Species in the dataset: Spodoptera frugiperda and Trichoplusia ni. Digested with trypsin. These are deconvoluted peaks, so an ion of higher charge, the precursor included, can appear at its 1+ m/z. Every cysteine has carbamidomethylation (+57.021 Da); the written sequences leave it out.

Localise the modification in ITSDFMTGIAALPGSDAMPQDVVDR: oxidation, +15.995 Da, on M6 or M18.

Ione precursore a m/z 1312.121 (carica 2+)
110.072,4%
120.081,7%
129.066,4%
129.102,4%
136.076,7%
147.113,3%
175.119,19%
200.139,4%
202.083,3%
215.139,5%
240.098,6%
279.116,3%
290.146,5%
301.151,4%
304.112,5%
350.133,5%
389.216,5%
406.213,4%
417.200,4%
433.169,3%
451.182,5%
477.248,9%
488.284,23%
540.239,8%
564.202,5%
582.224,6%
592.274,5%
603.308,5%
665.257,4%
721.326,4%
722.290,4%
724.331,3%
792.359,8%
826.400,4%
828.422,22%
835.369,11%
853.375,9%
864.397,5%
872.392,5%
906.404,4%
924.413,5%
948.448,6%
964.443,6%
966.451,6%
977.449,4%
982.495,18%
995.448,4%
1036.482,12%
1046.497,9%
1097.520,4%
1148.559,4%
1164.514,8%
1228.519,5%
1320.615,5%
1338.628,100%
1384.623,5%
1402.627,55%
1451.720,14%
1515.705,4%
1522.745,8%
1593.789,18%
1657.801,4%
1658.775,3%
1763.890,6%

Ion evidence (b8 at 853.375, y9 at 1046.497 and y13 at 1402.627) fits M18, not M6. Modification site M18, peptide ITSDFMTGIAALPGSDAM[+15.9949]PQDVVDR.

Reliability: very strong
Assigned peaks: y13-CH4SO 1338.628, y13 1402.627, y4 488.284, y7 828.422, y1 175.119, y16-CH4SO 1593.789, y9-CH4SO 982.495, y14-CH4SO 1451.720, b8-H2O 835.369, b8 853.375, y9 1046.497, y15-CH4SO 1522.745, imm. F 120.081, b9 966.451, y18-CH4SO 1763.890, b9-H2O 948.448, int TSDF 451.182, b2 215.139, y5 603.308, int SDF 350.133, y3 389.216, int TSD 304.112, y13-H2O 1384.623, y2 290.146, y14 1515.705, b4 417.200, y16 1657.801, y10-CH4SO 1097.520